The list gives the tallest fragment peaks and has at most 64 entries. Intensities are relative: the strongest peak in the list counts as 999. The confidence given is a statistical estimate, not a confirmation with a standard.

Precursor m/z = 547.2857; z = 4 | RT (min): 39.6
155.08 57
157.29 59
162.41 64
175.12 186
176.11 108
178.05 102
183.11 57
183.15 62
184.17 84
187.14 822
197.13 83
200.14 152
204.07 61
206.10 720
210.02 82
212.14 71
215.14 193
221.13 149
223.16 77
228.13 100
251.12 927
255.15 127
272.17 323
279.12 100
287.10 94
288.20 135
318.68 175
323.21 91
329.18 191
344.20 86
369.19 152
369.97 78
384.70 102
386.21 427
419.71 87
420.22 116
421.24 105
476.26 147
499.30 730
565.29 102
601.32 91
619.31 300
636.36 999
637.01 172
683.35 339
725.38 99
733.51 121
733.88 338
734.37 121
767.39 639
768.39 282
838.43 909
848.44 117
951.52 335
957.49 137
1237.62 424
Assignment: MFTLNLTKGNDIAMHINPR [secure, 99%]
Mods: none; Molecular formula: C95H156N28O27S2; Theoretical neutral mass: 2185.1136 Da; Mass error: +0.0 ppm; Matched intensity: 72%; Bonds covered: 13 of 18; Source protein: Galectin (lgals3b, A0A1S3RDP5); Location: 146-164; Order not shown by the fragments: M1-F2, T3-L4, N5-L6, G9-D11
Peaks accounted for:
- y1+, 175.12
- internal-TL-CO, 187.14
- internal-TL-H2O, 197.13
- internal-LN-CO, 200.14
- internal-TL, 215.14
- internal-LN, 228.13
- a2+, 251.12
- y2-NH3+, 255.15
- y2+, 272.17
- b2+, 279.12
- internal-GND, 287.10
- y5++, 318.68
- internal-TLN, 329.18
- y3-NH3+, 369.19
- y3+, 386.21
- y8++, 476.26
- y4+, 499.30
- y15+++, 565.29
- y11++, 619.31
- y5+, 636.36
- y12++, 683.35
- y13++, 733.88
- y6+, 767.39
- y7+, 838.43
- y8+, 951.52
- y11+, 1237.62

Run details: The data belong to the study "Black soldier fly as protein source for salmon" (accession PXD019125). The material is from Salmo salar. The study tested how diets with graded levels of black soldier fly larvae meal or paste, replacing part of the protein of a fishmeal and plant protein control diet, affect gut health, immune response and the skin mucus proteome of pre-smolt Atlantic salmon. Seven diets (two controls, three larvae meal levels, two larvae paste levels) were fed to triplicate tanks for seven weeks, and skin mucus from three fish per diet was analysed by label-free proteomics. Sample conditions: material: skin mucus; time: 7 weeks of feeding. The proteins had been digested by trypsin. Mass spectrometer: Q Exactive. Fragmentation method: HCD.